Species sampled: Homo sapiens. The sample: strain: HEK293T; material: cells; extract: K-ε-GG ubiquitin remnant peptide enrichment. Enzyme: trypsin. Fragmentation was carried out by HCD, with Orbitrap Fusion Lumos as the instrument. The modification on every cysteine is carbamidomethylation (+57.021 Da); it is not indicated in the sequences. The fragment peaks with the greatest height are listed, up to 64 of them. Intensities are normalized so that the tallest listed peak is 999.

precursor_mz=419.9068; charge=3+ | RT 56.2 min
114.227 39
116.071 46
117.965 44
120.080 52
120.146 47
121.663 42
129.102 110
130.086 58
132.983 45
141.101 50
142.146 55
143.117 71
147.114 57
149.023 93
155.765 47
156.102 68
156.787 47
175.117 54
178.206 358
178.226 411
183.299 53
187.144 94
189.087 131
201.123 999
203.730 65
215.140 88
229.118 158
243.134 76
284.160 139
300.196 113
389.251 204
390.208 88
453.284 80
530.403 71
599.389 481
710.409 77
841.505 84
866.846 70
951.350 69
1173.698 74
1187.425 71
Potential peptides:
1. DLSTIEPLK(gg)K	0.75
2. DISTLEPLK(gg)K	0.25
Mass alone cannot separate the I and L versions.
Annotation, taking the likeliest candidate: y1+ at 147.114, y2+ at 389.251, y4+ at 599.389, y4++ at 300.196, y6+ at 841.505, b2+ at 229.118, y1-H2O+ at 129.102, y1-NH3+ at 130.086, y5-H2O+ at 710.409, a2+ at 201.123, int TI-CO at 187.144, int ST at 189.087, int TI at 215.140, int IE at 243.134, int PLK(gg) at 453.284